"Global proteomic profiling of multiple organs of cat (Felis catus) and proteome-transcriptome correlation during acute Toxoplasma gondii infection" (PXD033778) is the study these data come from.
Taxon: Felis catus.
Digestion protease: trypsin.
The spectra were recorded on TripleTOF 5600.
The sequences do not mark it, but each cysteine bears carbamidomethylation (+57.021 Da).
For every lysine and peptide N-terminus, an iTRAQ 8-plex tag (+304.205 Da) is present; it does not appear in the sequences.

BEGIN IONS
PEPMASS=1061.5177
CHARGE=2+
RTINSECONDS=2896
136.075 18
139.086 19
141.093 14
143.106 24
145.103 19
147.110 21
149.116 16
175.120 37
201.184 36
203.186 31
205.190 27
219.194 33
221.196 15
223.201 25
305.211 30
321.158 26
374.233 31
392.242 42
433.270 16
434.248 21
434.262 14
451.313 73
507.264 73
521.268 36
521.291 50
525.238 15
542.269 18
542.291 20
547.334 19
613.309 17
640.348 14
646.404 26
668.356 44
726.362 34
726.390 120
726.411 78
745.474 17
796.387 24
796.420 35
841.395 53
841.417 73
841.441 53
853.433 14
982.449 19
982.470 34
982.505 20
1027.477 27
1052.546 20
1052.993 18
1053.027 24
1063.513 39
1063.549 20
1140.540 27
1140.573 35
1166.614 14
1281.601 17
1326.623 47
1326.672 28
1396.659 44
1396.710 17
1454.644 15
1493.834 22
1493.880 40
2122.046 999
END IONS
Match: SEFQGELADDLAGFYR 99%
Mods: only the fixed ones
Calculated mass: 2121.0322 Da
Intensity explained: 60%
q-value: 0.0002
Source protein: Aminopeptidase N (ANPEP, P79171)
Taxon: Felis catus
Neutral mass: 2121.021 Da
Stretches of unproven order: G13-Y15
Assignments:
175.12: y(1)
542.27: y(4)
613.31: y(5)
726.39: y(6)
841.42: y(7)
1027.48: y(9)
1140.57: y(10)
1326.62: y(12)
392.24: b(1)
521.29: b(2)
668.36: b(3)
796.42: b(4)
853.43: b(5)
982.47: b(6)
1166.61: b(8)
1281.60: b(9)
1396.66: b(10)
321.16: y(2)-NH3
525.24: y(4)-NH3
1053.03: precursor-NH3^2
2122.05: precursor
136.08: imm(Y)
305.21: intact tag